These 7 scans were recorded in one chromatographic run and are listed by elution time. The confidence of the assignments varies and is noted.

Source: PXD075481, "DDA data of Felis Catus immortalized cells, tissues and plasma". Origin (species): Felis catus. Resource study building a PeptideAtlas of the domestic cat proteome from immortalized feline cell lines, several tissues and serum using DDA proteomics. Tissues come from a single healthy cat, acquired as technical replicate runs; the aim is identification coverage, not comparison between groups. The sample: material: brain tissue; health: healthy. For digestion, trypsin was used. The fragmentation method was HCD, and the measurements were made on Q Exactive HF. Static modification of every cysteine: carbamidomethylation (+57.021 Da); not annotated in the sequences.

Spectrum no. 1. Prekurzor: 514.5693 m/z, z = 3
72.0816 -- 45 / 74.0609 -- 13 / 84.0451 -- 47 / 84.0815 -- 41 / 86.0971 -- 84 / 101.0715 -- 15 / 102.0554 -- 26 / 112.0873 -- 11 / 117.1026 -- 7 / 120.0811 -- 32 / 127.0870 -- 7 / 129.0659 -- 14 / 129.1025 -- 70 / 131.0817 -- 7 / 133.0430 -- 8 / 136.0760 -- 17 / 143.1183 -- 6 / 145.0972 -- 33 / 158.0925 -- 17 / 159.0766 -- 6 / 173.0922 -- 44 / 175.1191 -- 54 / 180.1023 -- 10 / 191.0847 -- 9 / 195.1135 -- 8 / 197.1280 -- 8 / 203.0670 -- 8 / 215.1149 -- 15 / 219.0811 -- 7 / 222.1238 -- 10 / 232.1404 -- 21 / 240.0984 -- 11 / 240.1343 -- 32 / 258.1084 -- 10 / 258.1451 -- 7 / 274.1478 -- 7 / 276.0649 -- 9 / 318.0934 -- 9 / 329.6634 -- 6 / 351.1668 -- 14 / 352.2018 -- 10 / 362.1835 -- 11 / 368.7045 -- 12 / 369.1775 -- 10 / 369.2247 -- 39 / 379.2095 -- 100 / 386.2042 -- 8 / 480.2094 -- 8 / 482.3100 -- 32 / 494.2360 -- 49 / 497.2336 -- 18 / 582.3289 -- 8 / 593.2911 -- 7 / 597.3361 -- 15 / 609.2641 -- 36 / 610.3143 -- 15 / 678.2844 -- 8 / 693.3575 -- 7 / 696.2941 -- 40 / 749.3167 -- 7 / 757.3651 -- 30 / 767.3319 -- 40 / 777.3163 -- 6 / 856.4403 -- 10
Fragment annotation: y1+ +R 175.1191 | y2+ +G 232.1404 | y3+ +F 379.2095 | y4+ +D 494.2360 | y5+ +D 609.2641 | y6+ +S 696.2941 | y7+ +A 767.3319 | b2+ +EK 258.1451 | y1-NH3+ 158.0925 | y2-NH3+ 215.1149 | y3-NH3+ 362.1835 | y6-H2O+ 678.2844 | y7-H2O+ 749.3167 | b2-H2O+ 240.1343 | b3-H2O+ 369.1775 | b4-H2O+ 497.2336 | b5-H2O+ 610.3143 | a1+ 102.0554 | int AS-CO 131.0817 | int AS 159.0766 | int M(ox)A-CO 191.0847 | int SD 203.0670 | int M(ox)A 219.0811 | int EQ-H2O 240.0984 | int EQ 258.1084 | int SDD 318.0934 | int KEQ 386.2042 | imm(E-H2O) 84.0451 | imm(K-NH3) 84.0815 | imm(L/I) 86.0971 | imm(Q) 101.0715 | imm(R-NH3) 112.0873 | imm(F) 120.0811
Top candidate: EKEQLM(ox)ASDDFGR
Assignment confidence: firm, 99%
Likely also present: TAVCDIPPR/2 at m/z 514.76, with b2+ 173.0922 | y3+ 369.2247 | y4+ 482.3100 | y5+ 597.3361 | y6+ 757.3651 | y7+ 856.4403

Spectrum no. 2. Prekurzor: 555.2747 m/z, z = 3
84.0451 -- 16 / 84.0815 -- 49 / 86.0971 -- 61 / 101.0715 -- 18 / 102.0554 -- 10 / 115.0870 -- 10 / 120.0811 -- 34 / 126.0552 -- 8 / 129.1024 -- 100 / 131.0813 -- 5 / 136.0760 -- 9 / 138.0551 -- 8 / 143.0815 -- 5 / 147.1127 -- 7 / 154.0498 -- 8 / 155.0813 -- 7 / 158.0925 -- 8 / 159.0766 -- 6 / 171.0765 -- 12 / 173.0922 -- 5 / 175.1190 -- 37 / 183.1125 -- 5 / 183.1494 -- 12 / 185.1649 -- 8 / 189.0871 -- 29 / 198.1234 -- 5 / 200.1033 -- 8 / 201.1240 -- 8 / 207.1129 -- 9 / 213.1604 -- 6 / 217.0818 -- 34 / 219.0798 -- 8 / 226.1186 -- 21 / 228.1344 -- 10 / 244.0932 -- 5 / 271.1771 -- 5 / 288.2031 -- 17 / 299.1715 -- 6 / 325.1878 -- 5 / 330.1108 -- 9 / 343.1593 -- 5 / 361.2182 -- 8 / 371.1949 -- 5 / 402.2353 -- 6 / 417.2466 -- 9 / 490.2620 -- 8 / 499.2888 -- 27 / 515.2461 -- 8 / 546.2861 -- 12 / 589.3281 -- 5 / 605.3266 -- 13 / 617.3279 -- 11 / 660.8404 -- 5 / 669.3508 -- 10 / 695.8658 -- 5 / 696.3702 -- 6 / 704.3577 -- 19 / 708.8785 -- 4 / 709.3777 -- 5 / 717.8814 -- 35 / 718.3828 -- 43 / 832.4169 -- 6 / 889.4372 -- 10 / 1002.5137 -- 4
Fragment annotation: y1+ +R 175.1190 | y2+ +L 288.2031 | y3+ +E 417.2466 | y4+ +E 546.2861 | y5+ +A 617.3279 | y6+ +S 704.3577 | y7+ +Q 832.4169 | y8+ +G 889.4372 | y9+ +L 1002.5137 | b2+ +SE 217.0818 | b5+ +VQA 515.2461 | y1-NH3+ 158.0925 | y2-NH3+ 271.1771 | a2+ 189.0871 | int VQA 299.1715 | imm(E-H2O) 84.0451 | imm(L/I) 86.0971 | imm(Q) 101.0715 | imm(E) 102.0554
Top candidate: SEVQAM(ox)LGQSAEELR
Assignment confidence: firm, 99%

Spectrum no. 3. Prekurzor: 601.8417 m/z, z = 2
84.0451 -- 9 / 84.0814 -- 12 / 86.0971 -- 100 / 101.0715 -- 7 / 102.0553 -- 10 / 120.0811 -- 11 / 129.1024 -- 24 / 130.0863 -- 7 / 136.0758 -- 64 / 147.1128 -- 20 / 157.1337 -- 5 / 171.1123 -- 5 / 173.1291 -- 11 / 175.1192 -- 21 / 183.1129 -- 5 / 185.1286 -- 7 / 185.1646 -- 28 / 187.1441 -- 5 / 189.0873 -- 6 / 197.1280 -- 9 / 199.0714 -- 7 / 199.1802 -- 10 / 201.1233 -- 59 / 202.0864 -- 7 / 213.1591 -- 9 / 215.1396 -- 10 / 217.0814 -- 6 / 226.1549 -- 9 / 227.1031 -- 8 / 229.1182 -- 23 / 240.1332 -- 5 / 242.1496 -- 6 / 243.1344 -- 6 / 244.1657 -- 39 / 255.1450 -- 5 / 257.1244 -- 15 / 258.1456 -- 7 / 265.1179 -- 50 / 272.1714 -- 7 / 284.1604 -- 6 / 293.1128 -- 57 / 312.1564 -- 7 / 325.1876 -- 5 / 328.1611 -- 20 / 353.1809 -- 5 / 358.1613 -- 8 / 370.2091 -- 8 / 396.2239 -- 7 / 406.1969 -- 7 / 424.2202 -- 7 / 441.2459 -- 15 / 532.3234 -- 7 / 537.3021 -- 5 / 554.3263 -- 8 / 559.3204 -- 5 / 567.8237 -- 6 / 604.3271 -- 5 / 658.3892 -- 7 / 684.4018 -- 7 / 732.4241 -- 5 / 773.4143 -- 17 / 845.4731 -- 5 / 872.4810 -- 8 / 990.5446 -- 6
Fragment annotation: y1+ +K 147.1128 | y2+ +P 244.1657 | y7+ 684.4018 | b2+ +YE 293.1128 | b3+ +I 406.1969 | y1-H2O+ 129.1024 | y1-NH3+ 130.0863 | y2-H2O+ 226.1549 | a2+ 265.1179 | int AAN 257.1244 | int AANA 328.1611 | int LAAN 370.2091 | int NAIP 396.2239 | imm(E-H2O) 84.0451 | imm(K-NH3) 84.0814 | imm(L/I) 86.0971 | imm(E) 102.0553 | imm(Y) 136.0758
Top candidate: YEILAANAIPK
Assignment confidence: fair, 75%

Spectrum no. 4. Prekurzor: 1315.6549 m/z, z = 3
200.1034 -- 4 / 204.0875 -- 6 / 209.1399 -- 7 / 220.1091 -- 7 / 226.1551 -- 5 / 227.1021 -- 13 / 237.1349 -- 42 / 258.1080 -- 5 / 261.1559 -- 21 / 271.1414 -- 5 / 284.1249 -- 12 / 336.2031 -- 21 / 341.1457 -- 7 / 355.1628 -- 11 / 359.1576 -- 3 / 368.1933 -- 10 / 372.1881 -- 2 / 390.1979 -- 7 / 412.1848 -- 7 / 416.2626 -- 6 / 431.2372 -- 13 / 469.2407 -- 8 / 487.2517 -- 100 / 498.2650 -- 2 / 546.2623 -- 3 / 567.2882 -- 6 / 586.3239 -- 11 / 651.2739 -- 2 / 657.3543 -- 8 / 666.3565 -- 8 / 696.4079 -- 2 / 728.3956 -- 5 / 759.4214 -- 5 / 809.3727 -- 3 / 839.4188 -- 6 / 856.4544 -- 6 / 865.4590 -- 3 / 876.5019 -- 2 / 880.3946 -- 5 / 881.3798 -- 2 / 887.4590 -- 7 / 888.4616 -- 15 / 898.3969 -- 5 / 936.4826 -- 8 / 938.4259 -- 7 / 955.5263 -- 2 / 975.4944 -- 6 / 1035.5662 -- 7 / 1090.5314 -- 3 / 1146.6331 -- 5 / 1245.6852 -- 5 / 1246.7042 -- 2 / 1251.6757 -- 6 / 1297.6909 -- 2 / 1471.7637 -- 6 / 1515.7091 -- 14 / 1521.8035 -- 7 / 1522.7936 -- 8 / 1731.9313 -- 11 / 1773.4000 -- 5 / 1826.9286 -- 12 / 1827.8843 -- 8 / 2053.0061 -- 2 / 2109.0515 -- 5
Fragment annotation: y4+ 431.2372 | y5+ +D 546.2623 | y9+ 975.4944 | y10+ +D 1090.5314 | y15+ 1515.7091 | y21+ 2109.0515 | b2+ +VH 237.1349 | b3+ +V 336.2031 | b8+ 809.3727 | b9+ +E 938.4259 | a2+ 209.1399 | int AGA 200.1034 | int EGA 258.1080 | int GAEP 355.1628
Top candidate: VHVSEEGAEPEAM(ox)LQVLGPKPTLPAGAEDTAKEDAANR at M+1
Assignment confidence: fair, 75%
Other possibilities: VHVSEEGAEPEAM(ox)LEVLGPKPALPAGTEDTAKEDAANR - speculative, 15%

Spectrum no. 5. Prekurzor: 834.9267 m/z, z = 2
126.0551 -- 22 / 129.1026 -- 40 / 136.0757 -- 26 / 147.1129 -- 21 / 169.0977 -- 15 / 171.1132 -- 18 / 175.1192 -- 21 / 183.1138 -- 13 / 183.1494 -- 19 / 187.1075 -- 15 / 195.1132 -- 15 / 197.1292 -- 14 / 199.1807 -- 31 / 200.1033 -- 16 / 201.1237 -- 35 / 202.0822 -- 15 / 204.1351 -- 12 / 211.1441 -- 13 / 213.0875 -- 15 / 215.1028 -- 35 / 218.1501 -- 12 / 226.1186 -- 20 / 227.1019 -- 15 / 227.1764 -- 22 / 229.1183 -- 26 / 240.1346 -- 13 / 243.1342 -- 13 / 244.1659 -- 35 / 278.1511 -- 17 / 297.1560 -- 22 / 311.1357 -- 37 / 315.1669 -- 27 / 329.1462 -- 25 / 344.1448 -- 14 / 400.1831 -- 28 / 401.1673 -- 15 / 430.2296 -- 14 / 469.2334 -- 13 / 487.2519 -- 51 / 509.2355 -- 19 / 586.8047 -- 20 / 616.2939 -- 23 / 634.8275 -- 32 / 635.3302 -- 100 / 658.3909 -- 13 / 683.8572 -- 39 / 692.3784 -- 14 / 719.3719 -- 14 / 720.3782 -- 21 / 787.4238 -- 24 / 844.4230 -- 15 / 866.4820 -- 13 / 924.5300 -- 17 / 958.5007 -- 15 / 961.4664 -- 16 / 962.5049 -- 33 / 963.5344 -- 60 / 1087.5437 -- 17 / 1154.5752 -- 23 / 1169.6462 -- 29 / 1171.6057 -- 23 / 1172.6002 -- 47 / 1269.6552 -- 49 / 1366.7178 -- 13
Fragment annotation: y1+ +K 147.1129 | y2+ +A 218.1501 | y4+ +PD 430.2296 | y5+ +G 487.2519 | y6+ +E 616.2939 | b2+ +VD 215.1028 | y1-H2O+ 129.1026 | y2-NH3+ 201.1237 | y3-H2O+ 315.1669 | a2+ 187.1075
Top candidate: VDIDVPDVSIEGPDAK
Assignment confidence: good, 90%

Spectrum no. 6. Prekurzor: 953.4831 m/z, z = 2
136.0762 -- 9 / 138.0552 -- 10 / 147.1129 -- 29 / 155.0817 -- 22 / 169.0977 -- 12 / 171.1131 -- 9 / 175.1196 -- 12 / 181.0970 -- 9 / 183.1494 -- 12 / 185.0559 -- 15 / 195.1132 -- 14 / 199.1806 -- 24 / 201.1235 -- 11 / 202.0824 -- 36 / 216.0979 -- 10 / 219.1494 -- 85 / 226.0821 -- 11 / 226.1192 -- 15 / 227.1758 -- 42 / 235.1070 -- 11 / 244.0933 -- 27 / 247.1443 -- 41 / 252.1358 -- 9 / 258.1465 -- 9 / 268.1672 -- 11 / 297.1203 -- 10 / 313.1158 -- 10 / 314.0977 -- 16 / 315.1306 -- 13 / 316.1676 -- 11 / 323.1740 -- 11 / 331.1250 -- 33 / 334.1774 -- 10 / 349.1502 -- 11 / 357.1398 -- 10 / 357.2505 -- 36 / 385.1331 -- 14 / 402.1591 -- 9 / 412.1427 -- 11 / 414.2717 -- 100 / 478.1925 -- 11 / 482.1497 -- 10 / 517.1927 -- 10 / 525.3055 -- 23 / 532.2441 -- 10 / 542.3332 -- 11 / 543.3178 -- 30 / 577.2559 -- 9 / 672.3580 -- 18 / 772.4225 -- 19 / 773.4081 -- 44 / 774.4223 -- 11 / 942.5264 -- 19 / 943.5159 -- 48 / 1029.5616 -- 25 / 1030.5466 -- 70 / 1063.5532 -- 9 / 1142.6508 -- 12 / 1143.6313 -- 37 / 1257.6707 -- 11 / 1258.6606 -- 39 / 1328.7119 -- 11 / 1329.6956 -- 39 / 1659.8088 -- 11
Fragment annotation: y1+ +K 147.1129 | y3+ +PL 357.2505 | y4+ +G 414.2717 | y5+ +Q 542.3332 | y7+ +TE 772.4225 | y9+ +GI 942.5264 | y10+ +S 1029.5616 | y11+ +L 1142.6508 | y12+ +D 1257.6707 | y13+ +A 1328.7119 | b2+ +VF 247.1443 | b3+ +S 334.1774 | y5-NH3+ 525.3055 | b3-H2O+ 316.1676 | a2+ 219.1494 | int LSG 258.1465 | int GPL 268.1672 | int NEA-H2O 297.1203 | int SNE-H2O 313.1158 | int NEA 315.1306 | int SNE 331.1250 | int FSN 349.1502 | int FSNE 478.1925
Top candidate: VFSNEADLSGITEQGPLK at M+1
Assignment confidence: good, 90%

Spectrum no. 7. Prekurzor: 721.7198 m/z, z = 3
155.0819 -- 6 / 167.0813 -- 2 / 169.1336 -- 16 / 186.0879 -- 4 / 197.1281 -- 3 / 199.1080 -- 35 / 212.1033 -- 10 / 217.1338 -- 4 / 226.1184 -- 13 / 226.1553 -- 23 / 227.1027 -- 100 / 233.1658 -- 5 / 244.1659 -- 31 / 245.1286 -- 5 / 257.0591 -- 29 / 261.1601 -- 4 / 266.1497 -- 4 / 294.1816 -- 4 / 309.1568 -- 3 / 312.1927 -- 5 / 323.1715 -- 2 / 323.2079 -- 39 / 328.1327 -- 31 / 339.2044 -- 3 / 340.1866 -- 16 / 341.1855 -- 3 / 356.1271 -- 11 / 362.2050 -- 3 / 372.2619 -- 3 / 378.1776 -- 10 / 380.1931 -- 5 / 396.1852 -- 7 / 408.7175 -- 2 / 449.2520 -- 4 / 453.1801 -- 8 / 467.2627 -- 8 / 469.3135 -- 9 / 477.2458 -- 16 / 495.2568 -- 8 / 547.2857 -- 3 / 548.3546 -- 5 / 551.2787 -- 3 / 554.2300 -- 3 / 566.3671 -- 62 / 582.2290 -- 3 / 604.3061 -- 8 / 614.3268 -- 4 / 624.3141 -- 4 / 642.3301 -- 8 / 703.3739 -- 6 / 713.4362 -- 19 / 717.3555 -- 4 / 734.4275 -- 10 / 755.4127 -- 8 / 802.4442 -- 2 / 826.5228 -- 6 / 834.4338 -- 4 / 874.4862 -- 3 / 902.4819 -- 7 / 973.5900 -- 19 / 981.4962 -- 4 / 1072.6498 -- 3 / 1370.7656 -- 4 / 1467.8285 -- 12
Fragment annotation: y2+ +PK 244.1659 | y3+ +K 372.2619 | y4+ +P 469.3135 | y5+ +P 566.3671 | y6+ +F 713.4362 | y7+ +I 826.5228 | y8+ +F 973.5900 | y9+ +V 1072.6498 | y14+ 1467.8285 | y14++ 734.4275 | y2-H2O+ 226.1553 | int PGG 212.1033 | int PVP 294.1816 | int PGGP 309.1568 | int PPK 323.2079 | int PEI 340.1866 | int GPSV 341.1855 | int PGGPS 396.1852 | int PGGPSV 495.2568
Top candidate: CPVPEIPGGPSVFIFPPKPK
Assignment confidence: firm, 99%